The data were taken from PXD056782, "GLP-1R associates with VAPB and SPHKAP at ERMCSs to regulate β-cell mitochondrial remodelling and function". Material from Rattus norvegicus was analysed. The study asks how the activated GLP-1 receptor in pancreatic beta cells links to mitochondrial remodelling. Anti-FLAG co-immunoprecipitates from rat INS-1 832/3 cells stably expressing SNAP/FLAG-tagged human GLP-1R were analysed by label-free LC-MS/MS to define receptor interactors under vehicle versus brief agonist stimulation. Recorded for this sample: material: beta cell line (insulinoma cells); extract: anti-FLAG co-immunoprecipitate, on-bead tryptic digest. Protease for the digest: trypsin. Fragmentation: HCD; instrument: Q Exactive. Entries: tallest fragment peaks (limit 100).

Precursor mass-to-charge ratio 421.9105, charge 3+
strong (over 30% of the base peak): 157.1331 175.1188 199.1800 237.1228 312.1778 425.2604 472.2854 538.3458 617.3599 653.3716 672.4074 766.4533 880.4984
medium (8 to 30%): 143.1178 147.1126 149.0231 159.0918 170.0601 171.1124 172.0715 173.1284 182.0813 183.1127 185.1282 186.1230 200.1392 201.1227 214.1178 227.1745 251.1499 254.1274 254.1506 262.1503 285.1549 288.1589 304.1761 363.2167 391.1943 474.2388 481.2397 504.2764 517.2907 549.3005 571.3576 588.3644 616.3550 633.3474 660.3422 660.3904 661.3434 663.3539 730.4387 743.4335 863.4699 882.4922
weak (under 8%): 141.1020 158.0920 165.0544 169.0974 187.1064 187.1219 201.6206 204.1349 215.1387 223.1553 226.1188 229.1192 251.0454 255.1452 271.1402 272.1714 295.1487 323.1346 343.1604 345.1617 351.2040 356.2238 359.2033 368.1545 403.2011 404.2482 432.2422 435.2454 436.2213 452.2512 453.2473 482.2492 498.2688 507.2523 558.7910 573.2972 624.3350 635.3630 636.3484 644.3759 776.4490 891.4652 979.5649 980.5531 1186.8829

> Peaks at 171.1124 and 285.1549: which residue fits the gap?
Here the gap is 114.0425, a match for asparagine (N) with its residue mass of 114.0429.

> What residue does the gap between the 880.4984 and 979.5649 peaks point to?
Delta = 99.0665; match: valine (V) (residue mass 99.0684).

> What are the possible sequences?
LGNVNIDIIHR, probability 99%

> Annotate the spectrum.
a2 (143.1178), y1-NH3 (158.0920), b2 (171.1124), y1 (175.1188), internal-GNV (271.1402), b3 (285.1549), y2-NH3 (295.1487), y2 (312.1778), internal-NID (343.1604), y3 (425.2604), y7-NH3++ (432.2422), b5-NH3 (481.2397), b5 (498.2688), y4 (538.3458), y5-H2O (635.3630), y5-NH3 (636.3484), y5 (653.3716), y6 (766.4533), y7-NH3 (863.4699), y7 (880.4984), y8 (979.5649)

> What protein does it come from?
UTP20 small subunit processome component (Utp20, F1LXT3), residues 23 to 33; the same sequence is also encoded elsewhere (other genes: 1).